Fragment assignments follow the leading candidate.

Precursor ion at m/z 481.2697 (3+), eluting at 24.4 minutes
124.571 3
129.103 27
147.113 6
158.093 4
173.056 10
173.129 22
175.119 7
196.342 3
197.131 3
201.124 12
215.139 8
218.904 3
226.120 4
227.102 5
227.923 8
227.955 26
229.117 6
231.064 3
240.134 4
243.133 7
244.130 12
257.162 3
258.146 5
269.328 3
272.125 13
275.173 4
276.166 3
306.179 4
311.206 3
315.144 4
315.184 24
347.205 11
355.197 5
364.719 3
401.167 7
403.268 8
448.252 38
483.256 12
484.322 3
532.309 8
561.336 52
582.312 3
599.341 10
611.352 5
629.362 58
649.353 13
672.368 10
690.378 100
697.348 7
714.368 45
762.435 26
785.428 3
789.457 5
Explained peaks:
147.113,y1 +K
275.173,y2 +Q
403.268,y3 +K
532.309,y4 +E
629.362,y5 +P
315.184,y5^2
364.719,y6^2 +V
599.341,b5
714.368,b6 +D
129.103,y1-H2O
257.162,y2-H2O
258.146,y2-NH3
611.352,y5-H2O
306.179,y5-H2O^2
582.312,b5-NH3
697.348,b6-NH3
355.197,internal PEK
483.256,internal PEKQ
Assignment: KLELDDVPEKQK
Assignment confidence: 99%
PTMs: none; Calculated mass: 1440.7824 Da; Mass error: +3.4 ppm; Intensity explained: 35%; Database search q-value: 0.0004; Measured neutral mass: 1440.787 Da

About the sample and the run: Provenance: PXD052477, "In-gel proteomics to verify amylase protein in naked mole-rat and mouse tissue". Species listed for the study: Mus musculus and Heterocephalus glaber. Conditions of this sample: extract: in-gel tryptic digest. Enzymatic digestion was performed using trypsin. Data were collected with HCD fragmentation on Orbitrap Exploris 480.